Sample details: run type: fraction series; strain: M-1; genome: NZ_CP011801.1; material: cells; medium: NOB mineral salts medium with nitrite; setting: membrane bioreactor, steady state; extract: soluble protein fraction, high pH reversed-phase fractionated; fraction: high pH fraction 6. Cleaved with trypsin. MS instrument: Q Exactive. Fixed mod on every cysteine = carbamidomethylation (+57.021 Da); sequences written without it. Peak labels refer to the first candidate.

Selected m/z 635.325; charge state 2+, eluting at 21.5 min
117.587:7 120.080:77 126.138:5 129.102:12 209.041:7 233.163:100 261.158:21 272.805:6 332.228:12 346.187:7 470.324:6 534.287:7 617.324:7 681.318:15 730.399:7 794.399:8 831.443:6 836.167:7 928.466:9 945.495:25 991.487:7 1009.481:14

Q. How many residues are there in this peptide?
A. Peptide length = 11 residues.

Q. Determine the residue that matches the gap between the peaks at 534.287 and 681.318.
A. A residue mass of 147.035, that of methionine (M) with oxidation, matches the observed gap of 147.031.

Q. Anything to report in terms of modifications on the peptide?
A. Yes. The peptide carries the following: oxidation on M6.

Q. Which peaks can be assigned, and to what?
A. 332.228 [y3], 534.287 [y5], 681.318 [y6], 794.399 [y7], 1009.481 [y9], 261.158 [b2], 129.102 [y1-18], 617.324 [y6-64], 730.399 [y7-64], 945.495 [y9-64], 991.487 [y9-18], 233.163 [a2], 120.080 [imm(F)]

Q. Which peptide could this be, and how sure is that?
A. FINTLM[Oxidation]SDGKK (0.99)